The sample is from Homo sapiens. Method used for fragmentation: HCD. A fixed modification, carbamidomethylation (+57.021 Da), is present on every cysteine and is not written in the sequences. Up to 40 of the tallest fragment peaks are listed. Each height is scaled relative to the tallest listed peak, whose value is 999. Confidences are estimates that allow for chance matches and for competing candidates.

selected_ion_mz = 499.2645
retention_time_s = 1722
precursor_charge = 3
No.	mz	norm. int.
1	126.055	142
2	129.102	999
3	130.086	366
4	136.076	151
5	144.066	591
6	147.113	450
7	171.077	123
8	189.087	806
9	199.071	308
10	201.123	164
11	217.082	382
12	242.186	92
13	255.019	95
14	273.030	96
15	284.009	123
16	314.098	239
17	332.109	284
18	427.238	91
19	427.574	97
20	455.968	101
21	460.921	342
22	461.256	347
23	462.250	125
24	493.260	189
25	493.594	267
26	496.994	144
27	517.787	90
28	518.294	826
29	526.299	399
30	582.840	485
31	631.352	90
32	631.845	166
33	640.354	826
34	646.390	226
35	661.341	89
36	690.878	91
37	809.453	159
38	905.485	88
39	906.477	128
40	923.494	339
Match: DTDLKNYKGNSIK (high)
Elemental formula: C64H106N18O23
Calculated monoisotopic mass: 1494.7678 Da
Explained intensity: 86%
Cleavages seen: 9 of 12
Protein: COP9 signalosome complex subunit 1 (GPS1, Q13098)
Position in protein: 146-158
Taxon: Homo sapiens
Matched peaks: 147.113 [y1], 518.294 [y5], 646.390 [y6], 809.453 [y7], 923.494 [y8], 462.250 [y8++], 526.299 [y9++], 582.840 [y10++], 640.354 [y11++], 427.238 [y11+++], 690.878 [y12++], 460.921 [y12+++], 217.082 [b2], 332.109 [b3], 129.102 [y1-H2O], 130.086 [y1-NH3], 242.186 [y2-H2O], 905.485 [y8-H2O], 906.477 [y8-NH3], 517.787 [y9-NH3++], 631.352 [y11-H2O++], 631.845 [y11-NH3++], 199.071 [b2-H2O], 314.098 [b3-H2O], 189.087 [a2], 493.260 [precursor-H2O+++], 201.123 [SI internal], 136.076 [immonium Y], 427.574 [y11+++ isotope], 461.256 [y12+++ isotope], 493.594 [precursor-H2O+++ isotope]